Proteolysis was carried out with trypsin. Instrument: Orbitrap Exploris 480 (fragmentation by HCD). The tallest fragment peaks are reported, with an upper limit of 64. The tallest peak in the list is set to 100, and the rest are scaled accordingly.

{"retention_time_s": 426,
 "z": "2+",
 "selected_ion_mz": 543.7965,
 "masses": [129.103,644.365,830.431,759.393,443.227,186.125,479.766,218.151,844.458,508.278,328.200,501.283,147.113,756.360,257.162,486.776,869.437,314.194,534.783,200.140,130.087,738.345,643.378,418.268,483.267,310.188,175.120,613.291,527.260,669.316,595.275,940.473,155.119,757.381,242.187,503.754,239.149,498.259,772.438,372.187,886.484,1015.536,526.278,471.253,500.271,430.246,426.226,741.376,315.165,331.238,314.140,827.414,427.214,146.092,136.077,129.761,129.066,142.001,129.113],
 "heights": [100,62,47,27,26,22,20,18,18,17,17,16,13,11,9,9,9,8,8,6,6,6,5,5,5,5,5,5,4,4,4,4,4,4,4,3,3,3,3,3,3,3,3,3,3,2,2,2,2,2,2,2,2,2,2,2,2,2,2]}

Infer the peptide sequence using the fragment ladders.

From precursor m/z 543.7965 and charge 2+, the neutral mass comes to 1085.578 Da.

From a start of water plus a proton (19.018), the y ions read from the C-terminal end:
y1 147.113: +128.095 = K
y2 218.151: +71.038 = A
y3 331.238: +113.087 = L/I
y4 418.268: +87.030 = S
y6 644.365: +226.097 = a mass that would fit E + P
y7 759.393: +115.028 = D
y8 830.431: +71.038 = A
y10 1015.536: +185.105 = a mass that would fit G + K
Whole peptide (MH+) minus the last y ion: 71.05 = A

b ladder (N-terminus first), start = proton (1.007):
b 129.066: +128.059 = a mass that would fit Q, or A + G
b 257.162: +128.096 = K
b 328.200: +71.038 = A
b 443.227: +115.027 = D
b 756.360: +313.133 = a gap (residues unknown)
b 869.437: +113.077 = L/I
b 940.473: +71.036 = A
The gap from the last b ion to the whole peptide (MH+, less water) is 128.10, which corresponds to K

The complement of y 1015.536 lies 57.01 from b 129.066: G

These steps get as far as AGKAD<226.097>SLAK, leaving the gaps open. L is written for L/I.

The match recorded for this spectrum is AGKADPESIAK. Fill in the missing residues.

Gap 226.097 -> PE (226.095)
Total: 1085.572 Da calculated, 1085.578 Da from the precursor.

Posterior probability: 99%
Annotated peaks:
129.103 y1-H2O
644.365 y6
830.431 y8
759.393 y7
443.227 b5
186.125 int(GK)
479.766 y9^2+
218.151 y2
508.278 y10^2+
328.200 b4
147.113 y1
756.360 b8
257.162 b3
869.437 b9
200.140 y2-H2O
130.087 y1-NH3
738.345 b8-H2O
418.268 y4
310.188 b4-H2O
940.473 b10
239.149 b3-H2O
498.259 int(PESIA)
372.187 int(GKAD)
1015.536 y10
471.253 y9-NH3^2+
741.376 y7-H2O
315.165 int(KAD)
331.238 y3
129.066 b2